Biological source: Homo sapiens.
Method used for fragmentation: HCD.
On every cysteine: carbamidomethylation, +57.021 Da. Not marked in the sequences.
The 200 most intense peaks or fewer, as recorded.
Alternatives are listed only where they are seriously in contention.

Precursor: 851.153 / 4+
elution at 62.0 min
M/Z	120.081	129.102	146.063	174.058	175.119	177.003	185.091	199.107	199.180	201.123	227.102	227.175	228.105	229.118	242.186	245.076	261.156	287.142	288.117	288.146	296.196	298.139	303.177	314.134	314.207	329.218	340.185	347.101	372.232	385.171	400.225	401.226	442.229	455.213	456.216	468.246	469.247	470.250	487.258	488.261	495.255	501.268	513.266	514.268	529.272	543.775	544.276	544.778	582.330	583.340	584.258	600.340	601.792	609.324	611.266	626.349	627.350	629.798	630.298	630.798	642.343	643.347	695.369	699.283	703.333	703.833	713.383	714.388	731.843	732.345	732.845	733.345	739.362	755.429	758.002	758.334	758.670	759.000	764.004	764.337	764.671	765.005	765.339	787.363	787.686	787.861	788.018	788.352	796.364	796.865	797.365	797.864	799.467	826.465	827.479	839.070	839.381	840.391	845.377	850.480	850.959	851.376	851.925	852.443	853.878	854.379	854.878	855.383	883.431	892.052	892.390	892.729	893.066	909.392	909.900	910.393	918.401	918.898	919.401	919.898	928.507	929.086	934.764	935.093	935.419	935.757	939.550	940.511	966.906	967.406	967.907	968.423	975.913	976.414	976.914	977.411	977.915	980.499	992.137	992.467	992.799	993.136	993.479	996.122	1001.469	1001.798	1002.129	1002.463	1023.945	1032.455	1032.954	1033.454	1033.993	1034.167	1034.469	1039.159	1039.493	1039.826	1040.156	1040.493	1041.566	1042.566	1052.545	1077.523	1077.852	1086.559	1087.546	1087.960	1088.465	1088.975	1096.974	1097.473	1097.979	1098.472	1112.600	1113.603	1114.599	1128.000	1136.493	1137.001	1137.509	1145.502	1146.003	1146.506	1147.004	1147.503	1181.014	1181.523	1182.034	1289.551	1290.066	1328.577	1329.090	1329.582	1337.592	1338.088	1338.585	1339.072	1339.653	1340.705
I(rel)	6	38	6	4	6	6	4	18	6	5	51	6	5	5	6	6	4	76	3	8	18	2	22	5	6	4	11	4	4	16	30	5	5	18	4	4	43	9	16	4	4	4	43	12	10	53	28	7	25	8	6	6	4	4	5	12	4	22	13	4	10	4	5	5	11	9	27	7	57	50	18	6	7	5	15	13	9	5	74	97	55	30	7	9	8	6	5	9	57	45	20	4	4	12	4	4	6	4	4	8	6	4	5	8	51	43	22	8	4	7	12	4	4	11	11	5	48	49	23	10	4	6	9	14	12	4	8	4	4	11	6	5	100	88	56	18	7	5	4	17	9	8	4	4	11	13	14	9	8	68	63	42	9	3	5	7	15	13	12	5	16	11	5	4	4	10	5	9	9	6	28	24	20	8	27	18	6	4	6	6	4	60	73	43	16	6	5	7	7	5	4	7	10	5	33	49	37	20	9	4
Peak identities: y1 = 175.12; y2 = 303.18; y4 = 529.27; y8^2+ = 543.78; y10^2+ = 629.80; y11^2+ = 703.33; y12^2+ = 731.84; y13^2+ = 796.36; y14^2+ = 853.88; y15^2+ = 918.40; y16^2+ = 975.91; y17^2+ = 1032.46; y18^2+ = 1096.97; y19^2+ = 1145.50; y19^3+ = 764.00; y20^2+ = 1181.01; y20^3+ = 787.69; y23^2+ = 1337.59; y23^3+ = 892.05; y24^3+ = 934.76; y26^3+ = 1001.47; y27^3+ = 1039.16; b1 = 174.06; b2 = 287.14; b3 = 400.23; b4 = 487.26; b5 = 600.34; b9 = 1041.57; b10 = 1112.60; y7-NH3 = 883.43; y13-H2O^2+ = 787.36; y15-H2O^2+ = 909.39; y16-H2O^2+ = 966.91; y16-NH3^2+ = 967.41; y17-NH3^2+ = 1023.95; y18-H2O^2+ = 1087.96; y19-H2O^2+ = 1136.49; y23-H2O^2+ = 1328.58; b4-H2O = 469.25; b5-H2O = 582.33; a1 = 146.06; a3 = 372.23; PS internal = 185.09; PE-CO internal = 199.11; LL-CO internal = 199.18; LS internal = 201.12; PE internal = 227.10; LL internal = 227.18; LD internal = 229.12; LK internal = 242.19; DE internal = 245.08; SEA internal = 288.12; LLS-H2O internal = 296.20; EAP internal = 298.14; PSE internal = 314.13; LLS internal = 314.21; SLK internal = 329.22; PEL internal = 340.19; PSEA internal = 385.17; KPSE internal = 442.23; PELD internal = 455.21; PELDE internal = 584.26; PSEAPE internal = 611.27; PELDED internal = 699.28; F immonium = 120.08; PE internal isotope = 228.11; b2 isotope = 288.15; b3 isotope = 401.23; PELD internal isotope = 456.22; b4-H2O isotope = 470.25; b4 isotope = 488.26; y8^2+ isotope = 544.28; y8^2+ 2nd isotope = 544.78; y10^2+ isotope = 630.30; y10^2+ 2nd isotope = 630.80; y11^2+ isotope = 703.83; y12^2+ isotope = 732.35; y12^2+ 2nd isotope = 732.85; y12^2+ 3rd isotope = 733.35; y19^3+ isotope = 764.34; y19^3+ 2nd isotope = 764.67; y19^3+ 3rd isotope = 765.01; y13-H2O^2+ isotope = 787.86; y20^3+ isotope = 788.02; y20^3+ 2nd isotope = 788.35; y13^2+ isotope = 796.87; y13^2+ 2nd isotope = 797.37; y13^2+ 3rd isotope = 797.86; y14^2+ isotope = 854.38; y14^2+ 2nd isotope = 854.88; y14^2+ 3rd isotope = 855.38; y23^3+ isotope = 892.39; y23^3+ 2nd isotope = 892.73; y23^3+ 3rd isotope = 893.07; y15-H2O^2+ isotope = 909.90; y15^2+ isotope = 918.90; y15^2+ 2nd isotope = 919.40; y15^2+ 3rd isotope = 919.90; y24^3+ isotope = 935.09; y16-NH3^2+ isotope = 967.91; y16^2+ isotope = 976.41; y16^2+ 2nd isotope = 976.91; y16^2+ 3rd isotope = 977.41; y26^3+ isotope = 1001.80; y26^3+ 2nd isotope = 1002.13; y26^3+ 3rd isotope = 1002.46; y17^2+ isotope = 1032.95; y17^2+ 2nd isotope = 1033.45; y27^3+ isotope = 1039.49; y27^3+ 2nd isotope = 1039.83; y27^3+ 3rd isotope = 1040.16; b9 isotope = 1042.57; y18-H2O^2+ isotope = 1088.47; y18-H2O^2+ 2nd isotope = 1088.98; y18^2+ isotope = 1097.47; y18^2+ 2nd isotope = 1097.98; y18^2+ 3rd isotope = 1098.47; b10 isotope = 1113.60; b10 2nd isotope = 1114.60; y19-H2O^2+ isotope = 1137.00; y19-H2O^2+ 2nd isotope = 1137.51; y19^2+ isotope = 1146.00; y19^2+ 2nd isotope = 1146.51; y19^2+ 3rd isotope = 1147.00; y20^2+ isotope = 1181.52; y20^2+ 2nd isotope = 1182.03; y23-H2O^2+ isotope = 1329.09; y23-H2O^2+ 2nd isotope = 1329.58; y23^2+ isotope = 1338.09; y23^2+ 2nd isotope = 1338.59
Shortlist:
#1 [Acetyl]-MLLSLKPSEAPELDEDEGFGDWSQRPEQR (prob. 99%)
Formula: C147H225N39O52S | Calculated monoisotopic mass: 3400.5881 Da | Share of listed intensity explained: 83% | Cleavages seen: 21 of 28 | Taxon: Homo sapiens | Precursor neutral mass: 3400.583 Da